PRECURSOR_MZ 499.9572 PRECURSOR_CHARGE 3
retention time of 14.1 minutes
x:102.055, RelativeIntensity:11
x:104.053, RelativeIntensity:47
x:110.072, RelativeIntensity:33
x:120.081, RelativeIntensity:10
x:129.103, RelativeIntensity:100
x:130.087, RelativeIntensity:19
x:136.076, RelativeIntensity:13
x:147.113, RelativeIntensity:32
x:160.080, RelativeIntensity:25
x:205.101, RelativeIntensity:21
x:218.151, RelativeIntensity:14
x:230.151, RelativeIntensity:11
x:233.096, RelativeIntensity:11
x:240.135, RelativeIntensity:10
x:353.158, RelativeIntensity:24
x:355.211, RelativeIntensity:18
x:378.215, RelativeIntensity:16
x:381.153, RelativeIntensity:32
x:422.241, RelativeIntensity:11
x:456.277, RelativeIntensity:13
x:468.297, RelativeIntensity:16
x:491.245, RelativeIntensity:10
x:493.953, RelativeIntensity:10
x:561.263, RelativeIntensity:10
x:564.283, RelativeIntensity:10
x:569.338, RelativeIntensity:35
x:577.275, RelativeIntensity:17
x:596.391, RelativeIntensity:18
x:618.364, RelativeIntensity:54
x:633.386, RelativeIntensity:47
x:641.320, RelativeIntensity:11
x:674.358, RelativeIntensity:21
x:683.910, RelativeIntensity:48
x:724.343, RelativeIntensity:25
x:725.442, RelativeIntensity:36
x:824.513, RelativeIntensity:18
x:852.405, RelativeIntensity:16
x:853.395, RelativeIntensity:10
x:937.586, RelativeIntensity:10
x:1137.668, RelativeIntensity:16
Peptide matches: {"MTKAELVEKIHAK": 0.99}
Modified residues: none
Chemical formula: C66H116N18O19S
Monoisotopic mass: 1496.8385 Da
Mass error: +7.5 ppm
Share of listed intensity explained: 62%
From protein: DNA-binding protein HU (hup-2, Q72E15)
Protein positions: 1-13
Precursor neutral mass: 1496.850 Da
Order taken from the database: A4-E5, V7-E8
Ion assignments: 129.10: y(1)-H2O, 683.91: y(12)++, 633.39: y(11)++, 104.05: imm(M), 569.34: y(10)++, 110.07: imm(H), 147.11: y(1), 674.36: b(6), 205.10: a(2), 130.09: y(1)-NH3, 596.39: y(5), 355.21: y(3), 468.30: y(4), 1137.67: y(10), 378.22: b(7)-H2O++, 218.15: y(2), 456.28: y(12)+++, 233.10: b(2), 230.15: int(TK), 102.06: imm(E), 493.95: precursor-H2O+++, 937.59: y(8)

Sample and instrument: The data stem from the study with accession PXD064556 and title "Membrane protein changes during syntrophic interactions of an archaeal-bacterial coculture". Species in the dataset: Nitratidesulfovibrio vulgaris str. Hildenborough and Methanococcus maripaludis S2. Sample conditions: material: whole cells; medium: CCMA medium, anaerobic, 37 °C; time: stationary phase. The proteins had been digested by trypsin. Instrument: Orbitrap Exploris 480, HCD.